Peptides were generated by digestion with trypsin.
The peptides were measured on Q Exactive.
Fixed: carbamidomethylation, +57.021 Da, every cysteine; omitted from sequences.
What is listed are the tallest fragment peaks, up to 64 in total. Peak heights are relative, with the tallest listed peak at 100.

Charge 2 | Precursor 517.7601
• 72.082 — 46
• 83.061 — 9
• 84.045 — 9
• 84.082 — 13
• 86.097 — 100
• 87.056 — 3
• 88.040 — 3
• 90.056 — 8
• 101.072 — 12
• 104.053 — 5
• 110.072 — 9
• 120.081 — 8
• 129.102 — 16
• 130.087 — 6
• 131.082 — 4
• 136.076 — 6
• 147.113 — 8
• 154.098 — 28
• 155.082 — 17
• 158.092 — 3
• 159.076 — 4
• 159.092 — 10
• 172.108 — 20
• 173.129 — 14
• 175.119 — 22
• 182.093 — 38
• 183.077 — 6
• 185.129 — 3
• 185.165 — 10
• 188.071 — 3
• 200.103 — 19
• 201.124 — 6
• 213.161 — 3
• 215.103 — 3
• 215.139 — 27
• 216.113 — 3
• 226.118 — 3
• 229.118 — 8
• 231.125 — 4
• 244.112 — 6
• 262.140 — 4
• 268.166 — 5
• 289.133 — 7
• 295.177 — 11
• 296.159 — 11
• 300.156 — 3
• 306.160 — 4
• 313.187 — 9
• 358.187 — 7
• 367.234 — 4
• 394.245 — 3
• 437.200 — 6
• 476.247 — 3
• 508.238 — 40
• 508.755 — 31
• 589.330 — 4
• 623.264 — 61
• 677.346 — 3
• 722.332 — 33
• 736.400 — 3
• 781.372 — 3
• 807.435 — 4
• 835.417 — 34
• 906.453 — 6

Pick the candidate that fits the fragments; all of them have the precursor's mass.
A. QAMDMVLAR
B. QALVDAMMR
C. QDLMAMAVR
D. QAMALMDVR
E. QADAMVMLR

B

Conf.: 99%
Fragment ions:
mz,ion
175.119,y1
306.160,y2
437.200,y3
508.238,y4
623.264,y5
722.332,y6
835.417,y7
906.453,y8
200.103,b2
313.187,b3
158.092,y1-NH3
289.133,y2-NH3
182.093,b2-H2O
183.077,b2-NH3
295.177,b3-H2O
296.159,b3-NH3
394.245,b4-H2O
101.072,a1
172.108,a2
508.755,parent-H2O^2
185.129,AL internal
185.165,LV-CO internal
213.161,LV internal
215.103,VD internal
72.082,immonium V
84.045,immonium Q-NH3
86.097,immonium L/I
88.040,immonium D
104.053,immonium M
Likely also present: LDAFLTEAR/2 at m/z 518.28, with b2 229.118, b3 300.156, y4 476.247, y5 589.330, y6 736.400, y7 807.435